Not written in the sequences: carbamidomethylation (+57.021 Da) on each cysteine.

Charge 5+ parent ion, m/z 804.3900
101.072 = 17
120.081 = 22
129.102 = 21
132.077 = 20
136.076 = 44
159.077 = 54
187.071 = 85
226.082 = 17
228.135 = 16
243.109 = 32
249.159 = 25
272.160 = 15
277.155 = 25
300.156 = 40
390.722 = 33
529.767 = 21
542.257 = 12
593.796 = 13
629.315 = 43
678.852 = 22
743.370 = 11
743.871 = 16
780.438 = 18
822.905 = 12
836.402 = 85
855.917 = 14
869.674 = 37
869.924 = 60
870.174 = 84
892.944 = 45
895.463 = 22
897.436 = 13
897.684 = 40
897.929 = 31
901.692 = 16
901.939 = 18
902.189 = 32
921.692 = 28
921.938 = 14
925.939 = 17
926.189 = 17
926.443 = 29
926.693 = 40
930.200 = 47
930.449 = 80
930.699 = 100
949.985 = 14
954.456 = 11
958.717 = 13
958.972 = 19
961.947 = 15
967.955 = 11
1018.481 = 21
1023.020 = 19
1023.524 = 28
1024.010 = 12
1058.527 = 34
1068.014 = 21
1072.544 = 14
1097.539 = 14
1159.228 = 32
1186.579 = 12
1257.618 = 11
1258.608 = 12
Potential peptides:
1. DAINQGMDEELERDEKVFLLGEEVAQYDGAYKVSR isolated at M+1, probability 0.90
Molecular formula: C173H270N46O62S; Theoretical neutral mass: 4015.9109 Da; Share of listed intensity explained: 42%; Bonds covered: 13 of 34; Order not shown by the fragments: D1-A2, N4-Q5, G6-V17, F18-L19, G21-E22, G29-R35
Matched peaks: 780.438: y7 | 390.722: y7 2+ | 895.463: y8 | 1058.527: y9 | 529.767: y9 2+ | 1186.579: y10 | 593.796: y10 2+ | 1257.618: y11 | 629.315: y11 2+ | 678.852: y12 2+ | 743.370: y13 2+ | 836.402: y15 2+ | 892.944: y16 2+ | 1023.020: y18 2+ | 1159.228: y30 3+ | 187.071: b2 | 300.156: b3 | 542.257: b5 | 159.077: a2 | 272.160: a3 | 101.072: imm Q | 120.081: imm F | 136.076: imm Y | 743.871: y13 2+ 13C | 1023.524: y18 2+ 13C

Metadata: Species sampled: Homo sapiens. Proteins were proteolysed with trypsin. Fragmented by HCD.